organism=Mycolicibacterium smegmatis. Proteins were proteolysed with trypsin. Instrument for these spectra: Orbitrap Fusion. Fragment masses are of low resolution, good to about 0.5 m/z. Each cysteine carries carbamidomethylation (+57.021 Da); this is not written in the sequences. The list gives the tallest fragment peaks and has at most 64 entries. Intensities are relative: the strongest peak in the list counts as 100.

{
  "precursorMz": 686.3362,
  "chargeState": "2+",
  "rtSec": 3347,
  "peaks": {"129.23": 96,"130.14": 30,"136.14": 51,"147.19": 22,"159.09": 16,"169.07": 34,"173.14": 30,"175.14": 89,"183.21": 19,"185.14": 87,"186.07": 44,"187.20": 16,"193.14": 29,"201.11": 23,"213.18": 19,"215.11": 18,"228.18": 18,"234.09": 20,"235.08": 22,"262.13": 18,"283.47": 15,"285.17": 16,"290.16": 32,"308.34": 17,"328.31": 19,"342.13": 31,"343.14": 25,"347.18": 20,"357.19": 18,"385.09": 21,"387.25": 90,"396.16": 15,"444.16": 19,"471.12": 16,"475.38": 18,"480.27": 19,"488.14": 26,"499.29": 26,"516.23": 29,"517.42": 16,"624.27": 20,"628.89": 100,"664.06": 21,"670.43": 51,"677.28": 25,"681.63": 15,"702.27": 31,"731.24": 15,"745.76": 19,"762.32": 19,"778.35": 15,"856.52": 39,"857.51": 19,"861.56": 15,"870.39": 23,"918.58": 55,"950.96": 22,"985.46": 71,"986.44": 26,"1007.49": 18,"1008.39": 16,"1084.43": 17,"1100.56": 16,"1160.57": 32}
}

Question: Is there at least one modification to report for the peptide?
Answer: No modification to report.

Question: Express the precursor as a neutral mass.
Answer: (m/z − 1.00728) × 2 = 1370.658 Da.

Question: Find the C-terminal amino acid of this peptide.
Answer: That is arginine (R).

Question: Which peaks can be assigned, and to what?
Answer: y1 +R 175.14; y3 +VI 387.25; y6 +PAD 670.43; y7 +W 856.52; y9 +DE 1100.56; y10(2+) +R 628.89; b4 516.23; b5 +W 702.27; b7 +PA 870.39; b9 +DV 1084.43; b4-17 499.29; a4 488.14; y8 or b8 985.46; precursor-18(2+) 677.28; imm. W 159.09; y7 isotope 857.51

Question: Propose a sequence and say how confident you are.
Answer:
- DRDEWPADVIR (high, 99%)

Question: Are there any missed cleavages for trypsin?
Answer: 1 left uncut: after R2.